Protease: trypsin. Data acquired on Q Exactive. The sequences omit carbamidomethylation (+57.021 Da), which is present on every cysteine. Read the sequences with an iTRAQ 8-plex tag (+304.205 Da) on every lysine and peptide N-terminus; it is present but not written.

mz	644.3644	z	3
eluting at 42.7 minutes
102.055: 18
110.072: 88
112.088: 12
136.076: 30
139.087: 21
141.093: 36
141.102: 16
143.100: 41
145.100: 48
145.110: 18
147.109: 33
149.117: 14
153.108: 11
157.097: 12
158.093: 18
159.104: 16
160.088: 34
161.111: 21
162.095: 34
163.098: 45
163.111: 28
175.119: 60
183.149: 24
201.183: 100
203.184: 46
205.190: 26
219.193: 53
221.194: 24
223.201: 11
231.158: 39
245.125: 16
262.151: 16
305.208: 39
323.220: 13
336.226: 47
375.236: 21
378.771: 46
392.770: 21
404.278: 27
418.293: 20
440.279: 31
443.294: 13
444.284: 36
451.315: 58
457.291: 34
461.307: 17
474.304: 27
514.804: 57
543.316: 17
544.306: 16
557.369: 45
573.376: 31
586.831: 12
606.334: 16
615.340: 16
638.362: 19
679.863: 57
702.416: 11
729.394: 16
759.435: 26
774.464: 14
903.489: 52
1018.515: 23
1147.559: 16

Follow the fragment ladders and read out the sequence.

The precursor, m/z 644.3644 with charge state 3+, has neutral mass 1930.071 Da.

y ions: C-terminus first, starting mass water plus a proton (19.018):
y1 175.119: +156.101 = R
y2 262.151: +87.032 = S
y3 375.236: +113.085 = L/I
y4 474.304: +99.068 = V
y5 573.376: +99.072 = V
y6 702.416: +129.040 = E
y7 759.435: +57.019 = G
y9 903.489: +144.054 = a gap, perhaps G + S
y10 1018.515: +115.026 = D
y11 1147.559: +129.044 = E
Taking the last y ion from MH+ leaves 783.52 = an unassigned stretch

That gives [gap 783.52]ED[gap 144.054]GEVVLSR; these steps do not settle the rest. Any L could be I.

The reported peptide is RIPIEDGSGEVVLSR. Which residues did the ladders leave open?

783.52: [iTRAQ8plex]-RIPI, 783.527 by calculation
144.054: GS, 144.053 by calculation
Peptide mass: 1930.079 Da (calculated).

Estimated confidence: very strong
Ions assigned: imm(E) at 102.055, imm(R-NH3) at 112.088, y1-NH3 at 158.093, y1 at 175.119, b1^2 at 231.158, y2-NH3 at 245.125, y2 at 262.151, b3^2 at 336.226, y3 at 375.236, b4^2 at 392.770, b5^2 at 457.291, y4 at 474.304, b6^2 at 514.804, b7^2 at 543.316, b2-NH3 at 557.369, y5 at 573.376, b8^2 at 586.831, b9-H2O^2 at 606.334, b9^2 at 615.340, precursor-H2O^3 at 638.362, b10^2 at 679.863, y6 at 702.416, b11^2 at 729.394, y7 at 759.435, y9 at 903.489, y10 at 1018.515, y11 at 1147.559